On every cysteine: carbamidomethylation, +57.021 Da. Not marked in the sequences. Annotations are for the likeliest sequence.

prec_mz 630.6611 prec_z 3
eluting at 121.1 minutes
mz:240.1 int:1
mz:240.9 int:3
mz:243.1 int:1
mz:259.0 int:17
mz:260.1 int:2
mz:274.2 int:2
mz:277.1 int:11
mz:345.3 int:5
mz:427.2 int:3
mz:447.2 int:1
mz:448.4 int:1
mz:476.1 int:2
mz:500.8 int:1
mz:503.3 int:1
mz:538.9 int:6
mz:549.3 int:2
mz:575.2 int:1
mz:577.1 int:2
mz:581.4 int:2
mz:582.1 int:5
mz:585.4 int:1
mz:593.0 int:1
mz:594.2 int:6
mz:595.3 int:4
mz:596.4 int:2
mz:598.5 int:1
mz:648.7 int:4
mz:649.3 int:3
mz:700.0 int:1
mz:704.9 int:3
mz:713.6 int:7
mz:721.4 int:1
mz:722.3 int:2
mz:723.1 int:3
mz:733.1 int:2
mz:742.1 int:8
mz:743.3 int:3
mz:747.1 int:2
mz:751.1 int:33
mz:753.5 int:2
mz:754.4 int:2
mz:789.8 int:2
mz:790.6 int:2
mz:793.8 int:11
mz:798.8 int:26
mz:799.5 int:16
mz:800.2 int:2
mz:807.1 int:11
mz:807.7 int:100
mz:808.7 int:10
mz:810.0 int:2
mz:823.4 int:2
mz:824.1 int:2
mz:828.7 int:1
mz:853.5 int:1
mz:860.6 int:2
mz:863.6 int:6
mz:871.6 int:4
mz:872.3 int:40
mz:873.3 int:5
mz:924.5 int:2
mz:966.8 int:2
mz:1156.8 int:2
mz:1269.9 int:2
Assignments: 277.1 [y2]; 594.2 [y5]; 345.3 [b3]; 427.2 [b8 2+]; 648.7 [b12 2+]; 751.1 [b14 2+]; 807.7 [b15 2+]; 872.3 [b16 2+]; 259.0 [y2-H2O]; 742.1 [b14-H2O 2+]; 798.8 [b15-H2O 2+ or b15-NH3 2+]
Peptide: CLAPLAKVINDTFGIEE (0.99)
Monoisotopic mass: 1888.9605 Da
Error: +0.5 ppm
Bonds covered: 6 of 16
Precursor neutral mass: 1888.961 Da
Order not shown by the fragments: C1-A3, P4-V8, I9-T12, F13-G14

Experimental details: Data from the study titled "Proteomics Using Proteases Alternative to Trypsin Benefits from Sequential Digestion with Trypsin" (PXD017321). The sample was prepared from Schizosaccharomyces pombe OY26. Sample conditions: strain: oy26; material: whole cell lysate; extract: in-gel digest with GluC. Enzymatic digestion was performed using Glu-C. MS/MS on LTQ Orbitrap Elite, fragmentation by CID. Fragment tolerance: 0.5 m/z.